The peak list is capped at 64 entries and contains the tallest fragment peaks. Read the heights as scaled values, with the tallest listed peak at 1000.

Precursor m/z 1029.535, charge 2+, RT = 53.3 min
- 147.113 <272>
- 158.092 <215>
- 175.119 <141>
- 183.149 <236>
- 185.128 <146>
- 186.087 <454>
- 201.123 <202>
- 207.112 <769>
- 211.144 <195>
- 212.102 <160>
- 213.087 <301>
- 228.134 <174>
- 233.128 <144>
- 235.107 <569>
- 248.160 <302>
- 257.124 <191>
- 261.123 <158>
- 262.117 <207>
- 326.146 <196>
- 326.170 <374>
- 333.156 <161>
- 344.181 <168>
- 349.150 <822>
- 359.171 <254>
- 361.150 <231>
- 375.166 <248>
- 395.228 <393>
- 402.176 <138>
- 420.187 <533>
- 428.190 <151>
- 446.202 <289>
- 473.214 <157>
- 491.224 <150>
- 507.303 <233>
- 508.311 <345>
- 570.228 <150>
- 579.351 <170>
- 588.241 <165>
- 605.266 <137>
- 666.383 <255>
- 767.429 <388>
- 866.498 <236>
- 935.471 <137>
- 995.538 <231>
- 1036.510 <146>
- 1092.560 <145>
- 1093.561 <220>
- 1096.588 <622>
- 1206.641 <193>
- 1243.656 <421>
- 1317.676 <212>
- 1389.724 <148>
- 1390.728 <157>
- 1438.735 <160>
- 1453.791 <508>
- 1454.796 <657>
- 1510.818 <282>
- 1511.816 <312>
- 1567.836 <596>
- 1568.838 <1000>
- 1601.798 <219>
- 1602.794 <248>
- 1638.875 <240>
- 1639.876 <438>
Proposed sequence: SFNAAGGPLFTEVTSALFTK, 0.99
PTMs: none | Elemental formula: C95H144N22O29 | Calculated monoisotopic mass: 2057.0470 Da | Cleavages seen: 17 of 19 | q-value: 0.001 | From protein: Pyruvate flavodoxin/ferredoxin oxidoreductase domain protein (Cthe_2392, A3DI15) | Protein's organism: Acetivibrio thermocellus | Specificity: one end was not made by the enzyme | Stretches of unproven order: S1-F2, P8-L9
Peak labels:
mz,ion
147.11,y1
248.16,y2
395.23,y3
508.31,y4
579.35,y5
666.38,y6
767.43,y7
866.50,y8
995.54,y9
1096.59,y10
1243.66,y11
1453.79,y13
1510.82,y14
1567.84,y15
1638.88,y16
235.11,b2
349.15,b3
420.19,b4
491.22,b5
605.27,b7
402.18,b4-H2O
473.21,b5-H2O
588.24,b7-NH3
207.11,a2
158.09,NA-CO internal
183.15,PL-CO internal
185.13,AL internal
186.09,NA internal
201.12,VT internal
211.14,PL internal
212.10,GGP internal
257.12,NAA internal
262.12,FN internal
333.16,FNA internal
1454.80,y13 isotope
1511.82,y14 isotope
1568.84,y15 isotope
1639.88,y16 isotope

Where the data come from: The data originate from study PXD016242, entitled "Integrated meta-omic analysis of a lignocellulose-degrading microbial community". Recorded for this sample: organism: SEM1b microbial consortium (Ruminiclostridium thermocellum, Coprothermobacter proteolyticus, Methanothermobacter thermautotrophicus and others); material: cells from culture; medium: spruce cellulose medium; time: 18 h. Proteins were subjected to digestion with trypsin. Recorded with HCD fragmentation (instrument: Q Exactive).